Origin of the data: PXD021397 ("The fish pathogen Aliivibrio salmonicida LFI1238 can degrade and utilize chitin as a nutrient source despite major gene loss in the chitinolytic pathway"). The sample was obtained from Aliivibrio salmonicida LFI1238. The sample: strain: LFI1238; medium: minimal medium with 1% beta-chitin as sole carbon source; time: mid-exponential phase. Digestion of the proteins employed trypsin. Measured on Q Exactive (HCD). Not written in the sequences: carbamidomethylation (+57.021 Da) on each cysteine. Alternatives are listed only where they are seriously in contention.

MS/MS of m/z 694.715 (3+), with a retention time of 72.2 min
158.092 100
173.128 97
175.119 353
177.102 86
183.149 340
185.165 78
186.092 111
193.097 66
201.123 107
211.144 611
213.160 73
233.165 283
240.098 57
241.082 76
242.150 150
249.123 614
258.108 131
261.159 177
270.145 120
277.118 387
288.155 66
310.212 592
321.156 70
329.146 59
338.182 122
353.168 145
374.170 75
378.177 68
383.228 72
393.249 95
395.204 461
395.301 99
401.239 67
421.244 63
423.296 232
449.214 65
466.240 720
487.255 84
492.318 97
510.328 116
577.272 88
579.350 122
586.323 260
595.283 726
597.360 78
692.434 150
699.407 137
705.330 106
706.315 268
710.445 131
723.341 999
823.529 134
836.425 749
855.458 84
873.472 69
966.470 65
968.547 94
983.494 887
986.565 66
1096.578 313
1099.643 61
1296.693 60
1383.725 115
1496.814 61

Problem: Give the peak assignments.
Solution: {"175.119": "y1", "338.182": "y2", "395.204": "y3", "466.240": "y4", "595.283": "y5", "723.341": "y6", "836.425": "y7", "983.494": "y8", "1096.578": "y9", "1296.693": "y11", "1383.725": "y12", "1496.814": "y13", "277.118": "b2", "374.170": "b3", "487.255": "b4", "586.323": "b5", "699.407": "b6", "873.472": "b8", "1099.643": "b10", "158.092": "y1-NH3", "321.156": "y2-NH3", "378.177": "y3-NH3", "449.214": "y4-NH3", "577.272": "y5-H2O", "705.330": "y6-H2O", "706.315": "y6-NH3", "353.168": "y6-H2O++", "966.470": "y8-NH3", "855.458": "b8-H2O", "968.547": "b9-H2O", "249.123": "a2", "173.128": "int(IS-CO)", "183.149": "int(PL-CO)", "185.165": "int(LV-CO)", "201.123": "int(IS)", "211.144": "int(PL)", "213.160": "int(LV)", "233.165": "int(LF-CO)", "240.098": "int(QE-H2O)", "242.150": "int(LQ)", "258.108": "int(QE)", "261.159": "int(LF)", "270.145": "int(ISS-H2O)", "288.155": "int(ISS)", "310.212": "int(PLV)", "329.146": "int(QEA)", "401.239": "int(ISSL)", "423.296": "int(PLVI)", "510.328": "int(PLVIS)", "597.360": "int(PLVISS)"}

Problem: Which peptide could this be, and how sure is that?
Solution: FEPLVISSLLFLQEAGYR (confidence 99%)

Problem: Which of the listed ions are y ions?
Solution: y1, y2, y3, y4, y5, y6, y7, y8, y9, y11, y12 and y13.

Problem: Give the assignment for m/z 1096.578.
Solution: Peak m/z 1096.578 -> y9: the last 9 residues (LFLQEAGYR), charge 1+.